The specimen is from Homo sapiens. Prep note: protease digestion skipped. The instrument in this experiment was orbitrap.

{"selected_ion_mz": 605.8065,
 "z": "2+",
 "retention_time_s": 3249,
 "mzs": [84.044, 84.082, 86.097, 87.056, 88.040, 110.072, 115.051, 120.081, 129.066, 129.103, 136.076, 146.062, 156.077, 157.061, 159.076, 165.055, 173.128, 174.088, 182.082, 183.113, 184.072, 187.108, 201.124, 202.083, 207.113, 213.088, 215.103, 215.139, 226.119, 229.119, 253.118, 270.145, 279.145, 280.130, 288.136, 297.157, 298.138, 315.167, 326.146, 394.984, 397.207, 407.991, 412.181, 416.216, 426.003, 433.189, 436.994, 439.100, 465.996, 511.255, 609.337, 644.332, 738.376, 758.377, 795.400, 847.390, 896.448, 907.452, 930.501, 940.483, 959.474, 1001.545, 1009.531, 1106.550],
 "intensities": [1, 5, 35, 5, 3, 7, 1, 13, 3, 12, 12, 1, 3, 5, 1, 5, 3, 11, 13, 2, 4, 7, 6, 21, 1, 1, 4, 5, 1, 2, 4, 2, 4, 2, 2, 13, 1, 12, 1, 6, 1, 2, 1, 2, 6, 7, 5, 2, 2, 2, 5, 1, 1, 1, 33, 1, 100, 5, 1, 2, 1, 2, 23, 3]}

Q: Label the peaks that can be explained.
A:
| m/z | ion |
|---|---|
| 182.08 | y1 |
| 253.12 | y2 |
| 609.34 | y5 |
| 738.38 | y6 |
| 795.40 | y7 |
| 896.45 | y8 |
| 1009.53 | y9 |
| 202.08 | b2 |
| 315.17 | b3 |
| 416.22 | b4 |
| 758.38 | b7 |
| 184.07 | b2-H2O |
| 297.16 | b3-H2O |
| 298.14 | b3-NH3 |
| 940.48 | b9-H2O |
| 87.06 | a1 |
| 174.09 | a2 |
| 159.08 | int TG |
| 173.13 | int SI-CO |
| 183.11 | int SI-H2O |
| 201.12 | int SI |
| 215.14 | int IT |
| 84.04 | immonium E-H2O |
| 86.10 | immonium L/I |
| 136.08 | immonium Y |

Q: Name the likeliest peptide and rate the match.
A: {"NSITGERLSAY": "99%"}

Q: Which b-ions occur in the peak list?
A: b2, b3, b4 and b7.

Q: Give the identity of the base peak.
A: Identity of m/z 896.448: y8 - the last 8 residues (TGERLSAY), charge 1+.

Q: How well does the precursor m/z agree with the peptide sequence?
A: Calculated m/z: 605.8068; error: -0.4 ppm.